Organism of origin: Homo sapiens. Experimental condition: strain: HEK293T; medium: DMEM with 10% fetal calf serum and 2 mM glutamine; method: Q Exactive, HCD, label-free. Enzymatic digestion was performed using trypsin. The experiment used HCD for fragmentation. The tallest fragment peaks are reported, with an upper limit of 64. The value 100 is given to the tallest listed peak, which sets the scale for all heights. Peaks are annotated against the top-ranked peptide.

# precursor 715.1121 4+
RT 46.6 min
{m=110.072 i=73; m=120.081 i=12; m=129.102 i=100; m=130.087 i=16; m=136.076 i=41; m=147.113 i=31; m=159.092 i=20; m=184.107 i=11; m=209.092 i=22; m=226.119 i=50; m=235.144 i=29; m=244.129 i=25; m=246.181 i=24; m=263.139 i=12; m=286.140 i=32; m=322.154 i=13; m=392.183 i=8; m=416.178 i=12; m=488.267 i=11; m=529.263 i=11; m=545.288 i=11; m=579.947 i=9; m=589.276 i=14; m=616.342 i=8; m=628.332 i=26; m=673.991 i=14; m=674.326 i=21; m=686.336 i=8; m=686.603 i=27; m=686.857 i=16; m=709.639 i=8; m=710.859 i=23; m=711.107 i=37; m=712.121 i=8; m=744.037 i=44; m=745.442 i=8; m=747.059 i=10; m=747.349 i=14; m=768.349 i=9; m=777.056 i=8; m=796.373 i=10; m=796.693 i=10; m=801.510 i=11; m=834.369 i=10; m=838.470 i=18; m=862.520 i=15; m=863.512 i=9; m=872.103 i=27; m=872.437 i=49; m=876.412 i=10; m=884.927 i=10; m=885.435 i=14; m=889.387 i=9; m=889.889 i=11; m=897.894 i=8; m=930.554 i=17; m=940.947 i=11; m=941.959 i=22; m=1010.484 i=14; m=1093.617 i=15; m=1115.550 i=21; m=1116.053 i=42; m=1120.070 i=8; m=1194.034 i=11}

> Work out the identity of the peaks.
imm(H) 110.072, y(1)-H2O 129.102, y(1)-NH3 130.087, imm(Y) 136.076, y(1) 147.113, b(2)-H2O 226.119, b(2) 244.129, y(2) 246.181, GDL internal 286.140, YEV internal 392.183, b(4) 416.178, b(9)^2 488.267, b(5) 529.263, b(10)^2 545.288, b(6) 628.332, y(17)^3 673.991, y(17)^3 M+1 674.326, prec-NH3^4 710.859, prec-NH3^4 M+1 711.107, y(19)^3 744.037, y(20)^3 777.056, y(7) 801.510, b(8) 838.470, y(23)^3 872.103, y(23)^3 M+1 872.437, y(15)-NH3^2 876.412, y(15)^2 884.927, y(15)^2 M+1 885.435, y(8) 930.554, y(16)^2 941.959, y(17)^2 1010.484, y(9) 1093.617, y(19)^2 1115.550, y(19)^2 M+1 1116.053

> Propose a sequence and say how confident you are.
DKGDLVPLHNAC[Carbamidomethyl]SYGHYEVTELLVK (99%)

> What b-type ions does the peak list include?
b2, b4, b5, b6, b8, b9 and b10.

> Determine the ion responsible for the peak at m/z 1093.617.
Ion y(9) is the peak at m/z 1093.617: the last 9 residues (YEVTELLVK), charge 1+.

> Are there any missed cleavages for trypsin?
1, on the C-terminal side of K2.